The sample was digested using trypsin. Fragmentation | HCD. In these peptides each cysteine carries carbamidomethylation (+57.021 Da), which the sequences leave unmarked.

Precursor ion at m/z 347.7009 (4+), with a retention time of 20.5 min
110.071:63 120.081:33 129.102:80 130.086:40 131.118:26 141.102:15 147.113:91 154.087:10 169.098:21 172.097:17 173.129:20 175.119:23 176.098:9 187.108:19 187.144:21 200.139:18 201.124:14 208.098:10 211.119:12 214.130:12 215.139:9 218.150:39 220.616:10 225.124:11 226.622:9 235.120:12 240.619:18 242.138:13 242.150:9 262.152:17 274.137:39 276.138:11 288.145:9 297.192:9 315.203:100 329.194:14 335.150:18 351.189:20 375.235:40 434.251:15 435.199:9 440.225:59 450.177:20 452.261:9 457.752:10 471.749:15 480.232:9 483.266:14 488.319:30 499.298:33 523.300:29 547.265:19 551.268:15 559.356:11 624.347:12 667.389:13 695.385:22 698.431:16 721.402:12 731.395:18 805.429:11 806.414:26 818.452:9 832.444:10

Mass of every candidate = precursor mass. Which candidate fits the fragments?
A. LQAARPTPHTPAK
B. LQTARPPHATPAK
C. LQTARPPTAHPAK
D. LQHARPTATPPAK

LQTARPPTAHPAK, choice C. Series b and y, matched ions: 4 for A, 9 for B, 11 for C and 4 for D.

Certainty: 0.99
Fragment assignments: 110.071 is imm(H) | 129.102 is y1-H2O | 130.086 is y1-NH3 | 147.113 is y1 | 200.139 is y2-H2O | 201.124 is y2-NH3 | 218.150 is y2 | 225.124 is b2-NH3 | 242.150 is b2 | 262.152 is y5^2 | 297.192 is y3-H2O | 315.203 is y3 | 329.194 is int TAR | 434.251 is y4-H2O | 452.261 is y4 | 523.300 is y5 | 624.347 is y6 | 667.389 is b6 | 721.402 is y7 | 818.452 is y8